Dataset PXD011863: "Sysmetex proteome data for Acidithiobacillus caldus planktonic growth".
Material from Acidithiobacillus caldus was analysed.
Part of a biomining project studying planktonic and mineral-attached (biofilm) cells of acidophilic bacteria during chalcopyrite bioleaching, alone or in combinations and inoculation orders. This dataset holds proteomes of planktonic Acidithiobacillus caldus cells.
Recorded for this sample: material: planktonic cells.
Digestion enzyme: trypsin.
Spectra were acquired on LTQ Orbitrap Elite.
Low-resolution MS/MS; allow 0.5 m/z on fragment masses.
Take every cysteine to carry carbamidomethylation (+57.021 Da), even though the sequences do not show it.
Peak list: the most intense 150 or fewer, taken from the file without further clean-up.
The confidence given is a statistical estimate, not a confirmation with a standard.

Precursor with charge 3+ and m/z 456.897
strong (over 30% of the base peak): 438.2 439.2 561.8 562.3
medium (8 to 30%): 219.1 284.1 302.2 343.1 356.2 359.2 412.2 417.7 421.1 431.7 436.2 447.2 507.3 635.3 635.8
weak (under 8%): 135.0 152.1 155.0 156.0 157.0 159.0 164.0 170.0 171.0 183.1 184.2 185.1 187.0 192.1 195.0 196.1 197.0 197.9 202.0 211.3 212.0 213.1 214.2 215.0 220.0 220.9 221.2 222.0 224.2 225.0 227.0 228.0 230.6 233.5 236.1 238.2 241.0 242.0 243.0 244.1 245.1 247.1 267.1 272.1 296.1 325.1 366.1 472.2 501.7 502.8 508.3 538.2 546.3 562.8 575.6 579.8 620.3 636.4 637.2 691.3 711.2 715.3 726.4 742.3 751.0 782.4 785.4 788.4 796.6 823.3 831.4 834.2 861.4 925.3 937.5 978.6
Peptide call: VFGRCELAAAM[Oxidation]K [firm]
Modified residues: oxidation on M11 | Molecular formula: C58H97N17O17S2 | Bonds covered: 7 of 11 | Protein: Lysozyme C (LYZ, P00698) | Protein positions: 20-31 | Residues whose order the peaks leave open: R4-L7, M11-K12
Fragment assignments: 436.2 y4+ | 507.3 y5+ | 356.2 y9+++ | 561.8 y10++ | 635.3 y11++ | 247.1 b2+ | 431.7 b7++ | 502.8 b9++ | 538.2 b10++ | 219.1 a2+ | 508.3 y5+ isotope